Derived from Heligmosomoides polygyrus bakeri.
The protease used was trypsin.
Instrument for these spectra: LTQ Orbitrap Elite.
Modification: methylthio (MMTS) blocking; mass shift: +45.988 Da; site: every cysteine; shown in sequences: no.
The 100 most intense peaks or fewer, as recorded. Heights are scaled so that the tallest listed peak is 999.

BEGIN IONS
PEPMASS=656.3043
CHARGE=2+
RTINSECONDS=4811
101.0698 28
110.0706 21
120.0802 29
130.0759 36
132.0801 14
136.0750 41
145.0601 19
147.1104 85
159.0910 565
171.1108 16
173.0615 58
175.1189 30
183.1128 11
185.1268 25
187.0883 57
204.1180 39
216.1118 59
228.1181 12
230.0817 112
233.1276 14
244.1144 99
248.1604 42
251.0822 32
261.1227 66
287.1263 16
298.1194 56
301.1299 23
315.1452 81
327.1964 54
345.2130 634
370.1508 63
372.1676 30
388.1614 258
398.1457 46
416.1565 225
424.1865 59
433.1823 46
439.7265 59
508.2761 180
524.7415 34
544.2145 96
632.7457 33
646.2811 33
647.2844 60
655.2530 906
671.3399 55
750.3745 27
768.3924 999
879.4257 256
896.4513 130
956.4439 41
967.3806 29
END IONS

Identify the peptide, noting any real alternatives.
DGGWQPYYPTK (0.99)

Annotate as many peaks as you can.
* 101.0698 = Q immonium
* 136.0750 = Y immonium
* 145.0601 = a2
* 147.1104 = y1
* 159.0910 = W immonium
* 233.1276 = PY-CO internal
* 248.1604 = y2
* 261.1227 = PY internal
* 301.1299 = GGW internal
* 315.1452 = WQ internal
* 345.2130 = y3
* 372.1676 = GWQ internal
* 388.1614 = a4
* 398.1457 = b4-H2O
* 416.1565 = b4
* 424.1865 = PYY internal
* 439.7265 = y7-H2O++
* 508.2761 = y4
* 544.2145 = b5
* 671.3399 = y5
* 750.3745 = y6-H2O
* 768.3924 = y6
* 879.4257 = y7-NH3
* 896.4513 = y7